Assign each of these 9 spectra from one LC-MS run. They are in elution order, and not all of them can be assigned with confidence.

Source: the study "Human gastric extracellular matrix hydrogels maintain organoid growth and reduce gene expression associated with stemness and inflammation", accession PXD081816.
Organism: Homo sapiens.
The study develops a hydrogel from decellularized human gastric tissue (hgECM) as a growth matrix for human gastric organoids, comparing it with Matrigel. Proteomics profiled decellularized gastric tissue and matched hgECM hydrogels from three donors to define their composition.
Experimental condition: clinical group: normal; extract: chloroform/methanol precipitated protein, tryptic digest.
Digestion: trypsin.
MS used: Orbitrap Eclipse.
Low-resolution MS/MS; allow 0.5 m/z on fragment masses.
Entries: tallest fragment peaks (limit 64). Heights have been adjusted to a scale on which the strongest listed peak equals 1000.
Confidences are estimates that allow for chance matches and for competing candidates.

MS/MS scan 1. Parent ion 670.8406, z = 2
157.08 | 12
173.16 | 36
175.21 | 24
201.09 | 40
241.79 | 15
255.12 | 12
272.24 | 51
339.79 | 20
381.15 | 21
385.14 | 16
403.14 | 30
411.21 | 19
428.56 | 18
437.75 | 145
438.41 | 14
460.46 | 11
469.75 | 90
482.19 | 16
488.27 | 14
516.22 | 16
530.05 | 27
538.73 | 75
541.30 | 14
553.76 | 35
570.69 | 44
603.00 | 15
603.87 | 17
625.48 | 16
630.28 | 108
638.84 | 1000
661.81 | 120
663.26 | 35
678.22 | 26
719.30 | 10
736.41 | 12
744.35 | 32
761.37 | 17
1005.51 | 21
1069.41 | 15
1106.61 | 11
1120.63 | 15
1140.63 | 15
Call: AESDIM[+15.9949]HLRPR
P(correct): 0.99
Precursor error: -0.0 ppm; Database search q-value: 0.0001; Organism: Homo sapiens; Neutral mass: 1339.667 Da
Interpreted peaks:
173.16 a2
175.21 y1
201.09 b2
272.24 y2
403.14 b4
469.75 y7(2+)
570.69 y9(2+)
661.81 prec-18(2+)
663.26 b6
678.22 y5

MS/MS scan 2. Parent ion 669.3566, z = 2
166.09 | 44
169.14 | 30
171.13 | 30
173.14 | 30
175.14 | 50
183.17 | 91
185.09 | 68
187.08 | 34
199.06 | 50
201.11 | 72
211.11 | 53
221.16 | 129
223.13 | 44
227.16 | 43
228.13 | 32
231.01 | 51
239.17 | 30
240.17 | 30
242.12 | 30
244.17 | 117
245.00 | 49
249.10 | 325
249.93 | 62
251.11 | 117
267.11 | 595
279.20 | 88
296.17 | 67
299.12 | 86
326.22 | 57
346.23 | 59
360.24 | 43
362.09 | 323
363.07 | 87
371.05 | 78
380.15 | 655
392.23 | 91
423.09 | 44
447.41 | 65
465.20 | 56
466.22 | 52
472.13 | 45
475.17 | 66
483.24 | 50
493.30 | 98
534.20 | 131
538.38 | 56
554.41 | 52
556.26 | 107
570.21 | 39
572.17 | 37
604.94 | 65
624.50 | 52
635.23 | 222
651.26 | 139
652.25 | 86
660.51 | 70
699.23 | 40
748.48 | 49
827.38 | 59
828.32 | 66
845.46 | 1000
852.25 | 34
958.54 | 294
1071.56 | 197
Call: EHLLPITGNSEK
P(correct): 0.99
Precursor error: -0.0 ppm; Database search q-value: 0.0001; Organism: Homo sapiens; Neutral mass: 1336.699 Da
Interpreted peaks:
239.17 a2
249.10 b2-18
267.11 b2
362.09 b3-18
380.15 b3
465.20 a4
475.17 b4-18
493.30 b4
534.20 y5
604.94 y11(2+)
635.23 y6
748.48 y7
827.38 y8-18
828.32 y8-17
845.46 y8
958.54 y9
1071.56 y10

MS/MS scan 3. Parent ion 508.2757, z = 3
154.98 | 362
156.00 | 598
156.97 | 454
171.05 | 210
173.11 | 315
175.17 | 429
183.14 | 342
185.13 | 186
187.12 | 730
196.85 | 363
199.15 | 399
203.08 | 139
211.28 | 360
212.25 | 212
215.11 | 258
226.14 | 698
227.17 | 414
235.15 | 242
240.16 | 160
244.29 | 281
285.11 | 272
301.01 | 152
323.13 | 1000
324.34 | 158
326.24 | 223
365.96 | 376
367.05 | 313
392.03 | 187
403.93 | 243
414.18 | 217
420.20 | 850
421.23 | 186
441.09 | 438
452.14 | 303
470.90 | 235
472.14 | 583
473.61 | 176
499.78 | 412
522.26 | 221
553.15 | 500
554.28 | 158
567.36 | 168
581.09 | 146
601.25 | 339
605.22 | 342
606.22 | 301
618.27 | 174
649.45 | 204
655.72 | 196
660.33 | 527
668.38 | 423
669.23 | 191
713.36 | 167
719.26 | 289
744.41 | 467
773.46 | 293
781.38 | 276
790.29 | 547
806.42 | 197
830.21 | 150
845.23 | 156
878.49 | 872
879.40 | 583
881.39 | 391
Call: PGAPPPQPLDLQHR
P(correct): 0.90
Precursor error: +0.0 ppm; Neutral mass: 1521.805 Da
Interpreted peaks:
154.98 b2
175.17 y1
226.14 b3
323.13 b4 or b7(2+)
420.20 b5
421.23 b5 iso1
601.25 y10(2+)
649.45 y11(2+)
668.38 y5
669.23 y5 iso1
713.36 y13(2+)
781.38 y6
878.49 y7
879.40 y7 iso1

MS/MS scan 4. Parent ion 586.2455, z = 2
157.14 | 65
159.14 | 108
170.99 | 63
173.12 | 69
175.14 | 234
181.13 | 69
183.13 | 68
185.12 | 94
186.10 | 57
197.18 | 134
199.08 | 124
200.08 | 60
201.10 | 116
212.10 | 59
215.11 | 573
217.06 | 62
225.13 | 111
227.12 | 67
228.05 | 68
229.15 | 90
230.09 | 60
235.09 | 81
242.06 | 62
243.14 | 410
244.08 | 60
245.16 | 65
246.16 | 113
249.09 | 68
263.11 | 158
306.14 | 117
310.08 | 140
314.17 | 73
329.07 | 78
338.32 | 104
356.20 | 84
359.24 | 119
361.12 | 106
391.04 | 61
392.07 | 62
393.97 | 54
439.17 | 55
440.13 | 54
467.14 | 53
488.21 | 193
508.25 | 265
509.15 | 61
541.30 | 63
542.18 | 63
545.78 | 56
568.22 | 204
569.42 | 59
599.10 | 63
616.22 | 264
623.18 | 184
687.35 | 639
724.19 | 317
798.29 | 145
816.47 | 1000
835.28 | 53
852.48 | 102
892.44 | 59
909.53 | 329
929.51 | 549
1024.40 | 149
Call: M[+15.9949]DGQTDFWR
P(correct): 0.99
Precursor error: +0.0 ppm; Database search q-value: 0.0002; Organism: Homo sapiens; Neutral mass: 1170.476 Da
Interpreted peaks:
157.14 y1-18
159.14 imm. W
175.14 y1
235.09 a2
245.16 b2-18
263.11 b2
361.12 y2
508.25 y3
509.15 y3 iso1
623.18 y4
724.19 y5
835.28 y6-17
852.48 y6
892.44 y7-17
909.53 y7
1024.40 y8

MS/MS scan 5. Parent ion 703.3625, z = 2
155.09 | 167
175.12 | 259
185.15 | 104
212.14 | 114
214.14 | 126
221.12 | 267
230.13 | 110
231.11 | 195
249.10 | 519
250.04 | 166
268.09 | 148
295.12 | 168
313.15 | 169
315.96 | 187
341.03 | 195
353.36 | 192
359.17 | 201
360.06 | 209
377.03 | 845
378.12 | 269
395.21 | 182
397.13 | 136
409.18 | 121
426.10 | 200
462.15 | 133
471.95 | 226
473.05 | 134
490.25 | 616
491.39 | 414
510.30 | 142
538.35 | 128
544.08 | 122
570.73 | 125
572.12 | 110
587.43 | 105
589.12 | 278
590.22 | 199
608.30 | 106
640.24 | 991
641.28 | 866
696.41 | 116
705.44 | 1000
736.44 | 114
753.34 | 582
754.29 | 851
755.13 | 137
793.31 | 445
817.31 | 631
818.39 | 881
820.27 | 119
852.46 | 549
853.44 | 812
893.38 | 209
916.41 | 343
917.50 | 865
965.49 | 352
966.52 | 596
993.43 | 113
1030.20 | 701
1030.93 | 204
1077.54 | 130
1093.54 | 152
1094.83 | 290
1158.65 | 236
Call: M[+15.9949]VIQTPM[+15.9949]TLSPR
P(correct): 0.90
Precursor error: -0.0 ppm; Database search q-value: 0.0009; Organism: Homo sapiens; Neutral mass: 1404.710 Da
Interpreted peaks:
175.12 y1
341.03 y3-18
359.17 y3
360.06 b3
409.18 y7(2+)
572.12 b5-17
589.12 b5
817.31 y7
916.41 b8-18

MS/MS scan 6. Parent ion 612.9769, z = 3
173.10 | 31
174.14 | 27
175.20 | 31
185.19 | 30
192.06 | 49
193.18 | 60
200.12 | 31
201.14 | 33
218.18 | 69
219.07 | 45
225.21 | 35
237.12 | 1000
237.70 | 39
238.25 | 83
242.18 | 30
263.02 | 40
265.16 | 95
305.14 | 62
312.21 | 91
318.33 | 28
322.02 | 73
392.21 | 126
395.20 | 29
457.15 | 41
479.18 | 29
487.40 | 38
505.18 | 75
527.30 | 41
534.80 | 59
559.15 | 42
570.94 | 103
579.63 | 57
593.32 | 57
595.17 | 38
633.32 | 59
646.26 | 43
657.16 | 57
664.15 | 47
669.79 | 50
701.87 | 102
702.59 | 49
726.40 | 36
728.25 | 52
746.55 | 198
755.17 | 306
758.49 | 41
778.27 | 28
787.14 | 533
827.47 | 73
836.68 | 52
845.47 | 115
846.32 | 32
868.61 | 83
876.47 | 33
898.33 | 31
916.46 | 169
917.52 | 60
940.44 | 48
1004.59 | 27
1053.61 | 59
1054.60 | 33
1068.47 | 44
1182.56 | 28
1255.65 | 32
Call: SLEPPAGLTTSNFSLM[+15.9949]R
P(correct): 0.90
Not ruled out: TYGLM[+15.9949]DSHAVLQISSAK (0.05)
Different peptides fit this precursor.
Precursor error: +0.1 ppm; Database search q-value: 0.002; Organism: Homo sapiens; Neutral mass: 1835.909 Da
Interpreted peaks (top candidate):
173.10 a2
175.20 y1
201.14 b2
305.14 y2-17
312.21 b3-18
322.02 y2
392.21 y6(2+)
593.32 y10(2+)
595.17 b6
701.87 b14(2+)
758.49 b15(2+)

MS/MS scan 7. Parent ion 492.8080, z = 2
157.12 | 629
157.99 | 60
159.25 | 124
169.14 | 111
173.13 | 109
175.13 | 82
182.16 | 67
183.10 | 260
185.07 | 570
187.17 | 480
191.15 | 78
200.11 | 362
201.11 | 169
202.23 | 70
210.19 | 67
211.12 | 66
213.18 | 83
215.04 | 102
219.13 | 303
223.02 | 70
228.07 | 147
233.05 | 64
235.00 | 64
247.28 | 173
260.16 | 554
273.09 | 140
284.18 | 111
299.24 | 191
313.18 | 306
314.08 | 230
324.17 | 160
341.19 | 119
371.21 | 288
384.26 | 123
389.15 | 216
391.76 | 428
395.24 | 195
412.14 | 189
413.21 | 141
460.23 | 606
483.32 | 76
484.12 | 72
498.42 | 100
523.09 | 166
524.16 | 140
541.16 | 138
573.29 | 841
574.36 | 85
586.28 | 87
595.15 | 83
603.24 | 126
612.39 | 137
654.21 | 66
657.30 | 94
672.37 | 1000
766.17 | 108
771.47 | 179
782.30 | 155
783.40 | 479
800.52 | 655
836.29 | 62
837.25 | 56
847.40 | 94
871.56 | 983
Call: IAKVETVPK
P(correct): 0.99
Precursor error: -0.1 ppm; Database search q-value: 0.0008; Organism: Homo sapiens; Neutral mass: 983.601 Da
Interpreted peaks:
157.12 a2
185.07 b2
313.18 b3
384.26 a4
395.24 b4-17
412.14 b4
541.16 b5
573.29 y5
574.36 y5 iso1
654.21 y6-18
672.37 y6
800.52 y7
871.56 y8

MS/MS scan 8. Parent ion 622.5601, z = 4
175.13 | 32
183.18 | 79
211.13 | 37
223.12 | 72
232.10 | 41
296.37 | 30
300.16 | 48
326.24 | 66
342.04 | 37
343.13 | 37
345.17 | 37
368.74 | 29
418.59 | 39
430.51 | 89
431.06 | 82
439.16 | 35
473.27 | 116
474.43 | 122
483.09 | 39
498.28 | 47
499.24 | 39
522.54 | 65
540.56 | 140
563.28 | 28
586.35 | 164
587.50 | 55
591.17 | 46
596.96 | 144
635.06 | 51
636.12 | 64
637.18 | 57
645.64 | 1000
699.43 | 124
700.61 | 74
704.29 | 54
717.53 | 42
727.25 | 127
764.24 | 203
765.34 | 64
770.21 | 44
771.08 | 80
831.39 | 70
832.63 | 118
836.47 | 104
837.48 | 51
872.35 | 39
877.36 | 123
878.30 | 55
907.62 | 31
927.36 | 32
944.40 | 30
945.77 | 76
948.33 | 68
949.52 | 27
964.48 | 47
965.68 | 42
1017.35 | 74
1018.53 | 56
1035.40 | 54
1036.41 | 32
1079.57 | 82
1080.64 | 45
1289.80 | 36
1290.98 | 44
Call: KDDM[+15.9949]EELASYPLDQHLIQLGR
P(correct): 0.99
Precursor error: +0.1 ppm; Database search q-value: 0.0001; Organism: Homo sapiens; Neutral mass: 2486.211 Da
Interpreted peaks:
175.13 y1
232.10 y2
345.17 y3
439.16 b7(2+)
473.27 y4
540.56 y9(2+)
586.35 y5
587.50 y5 iso1
596.96 y10(2+)
645.64 y11(2+)
699.43 y6
700.61 y6 iso1
727.25 y12(2+)
764.24 b6
765.34 b6 iso1
836.47 y7
837.48 y7 iso1
877.36 b7
878.30 b7 iso1
948.33 b8
949.52 b8 iso1
964.48 y8
1017.35 b9-18
1018.53 b9-18 iso1
1035.40 b9
1036.41 b9 iso1
1079.57 y9
1080.64 y9 iso1
1289.80 y11

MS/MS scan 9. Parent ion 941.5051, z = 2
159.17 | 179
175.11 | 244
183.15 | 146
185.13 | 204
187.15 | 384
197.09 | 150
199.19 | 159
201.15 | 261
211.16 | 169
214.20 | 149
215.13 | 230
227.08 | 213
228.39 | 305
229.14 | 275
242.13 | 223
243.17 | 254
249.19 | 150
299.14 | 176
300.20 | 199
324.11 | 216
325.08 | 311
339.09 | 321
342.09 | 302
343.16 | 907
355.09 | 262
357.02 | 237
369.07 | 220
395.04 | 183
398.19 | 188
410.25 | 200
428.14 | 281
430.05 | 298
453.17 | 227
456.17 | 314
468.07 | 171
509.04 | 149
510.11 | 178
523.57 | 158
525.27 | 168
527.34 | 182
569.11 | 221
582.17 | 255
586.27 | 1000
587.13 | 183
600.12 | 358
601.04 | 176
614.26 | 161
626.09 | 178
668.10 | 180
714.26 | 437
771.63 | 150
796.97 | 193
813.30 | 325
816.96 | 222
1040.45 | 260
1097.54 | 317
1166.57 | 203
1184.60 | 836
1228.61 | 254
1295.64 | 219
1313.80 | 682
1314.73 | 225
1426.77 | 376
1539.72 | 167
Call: LAASLAAC[+57.0215]AQLSALAASHR
P(correct): 0.50
Neutral mass: 1880.996 Da
Interpreted peaks:
175.11 y1
185.13 b2
325.08 b4-18
343.16 b4
453.17 y4-17
456.17 b5
527.34 b6
714.26 y14(2+)
1228.61 b13
1426.77 y14
1539.72 y15